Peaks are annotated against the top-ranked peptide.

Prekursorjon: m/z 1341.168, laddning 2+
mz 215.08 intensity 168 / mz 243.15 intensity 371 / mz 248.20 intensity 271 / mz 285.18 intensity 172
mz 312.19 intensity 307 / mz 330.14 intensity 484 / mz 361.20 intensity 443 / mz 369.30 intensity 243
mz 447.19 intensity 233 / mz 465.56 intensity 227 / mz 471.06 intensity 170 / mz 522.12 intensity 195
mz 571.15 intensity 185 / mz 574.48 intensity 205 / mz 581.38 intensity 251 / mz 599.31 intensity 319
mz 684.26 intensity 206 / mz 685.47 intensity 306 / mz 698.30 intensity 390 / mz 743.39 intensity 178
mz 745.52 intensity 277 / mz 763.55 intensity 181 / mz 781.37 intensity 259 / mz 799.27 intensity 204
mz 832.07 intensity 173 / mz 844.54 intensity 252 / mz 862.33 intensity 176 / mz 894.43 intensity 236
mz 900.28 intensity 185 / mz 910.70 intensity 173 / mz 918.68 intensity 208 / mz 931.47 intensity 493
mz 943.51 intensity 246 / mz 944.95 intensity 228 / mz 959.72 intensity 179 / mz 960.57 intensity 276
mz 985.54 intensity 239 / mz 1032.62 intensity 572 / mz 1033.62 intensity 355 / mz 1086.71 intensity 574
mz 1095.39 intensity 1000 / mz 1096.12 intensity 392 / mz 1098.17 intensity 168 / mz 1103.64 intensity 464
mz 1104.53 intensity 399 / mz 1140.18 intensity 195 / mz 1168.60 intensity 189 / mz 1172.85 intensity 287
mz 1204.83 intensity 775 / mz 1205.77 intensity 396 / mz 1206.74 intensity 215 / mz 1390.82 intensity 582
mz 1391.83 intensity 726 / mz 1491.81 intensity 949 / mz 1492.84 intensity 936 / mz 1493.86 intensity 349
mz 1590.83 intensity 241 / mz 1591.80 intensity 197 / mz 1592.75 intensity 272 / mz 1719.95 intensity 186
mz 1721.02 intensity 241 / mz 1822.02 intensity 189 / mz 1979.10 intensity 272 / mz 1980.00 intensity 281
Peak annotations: y2 248.20, y3 361.20, y5 574.48, y7 745.52, y9 931.47, y10 1032.62, y11 1103.64, y12 1204.83, y13 1390.82, y14 1491.81, y15 1590.83, y16 1719.95, y19 1979.10, y21^2 1095.39, b2 243.15, b3 330.14, b3-18 312.19, b6-18 685.47, a2 215.08, y10 M+1 1033.62, y11 M+1 1104.53, y12 M+1 1205.77, y14 M+1 1492.84, y15 M+1 1591.80, y16 M+1 1721.02, y19 M+1 1980.00
First choice: LESYPLGTTEVTWTATDANGNVITK
Confidence: 99%
Molecular formula: C118H185N29O42
Explained intensity: 54%
From protein: Type 3a cellulose-binding domain protein (Ccel_1491, B8I218)
Protein's organism: Ruminiclostridium cellulolyticum

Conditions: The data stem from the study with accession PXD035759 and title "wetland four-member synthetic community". The sample: organism: Ruminiclostridium cellulolyticum + Desulfovibrio vulgaris + Methanospirillum hungatei + Methanosaeta concilii; strain: H10 + Hildenborough + JF-1 + GP6; material: cells (quad-culture cell pellet); medium: modified VM medium with 10 g/L cellulose. Protein cleavage by trypsin. The peptide ions were fragmented by HCD; the mass spectrometer was LTQ Orbitrap Elite. MS2 resolution: low (0.5 m/z tolerance).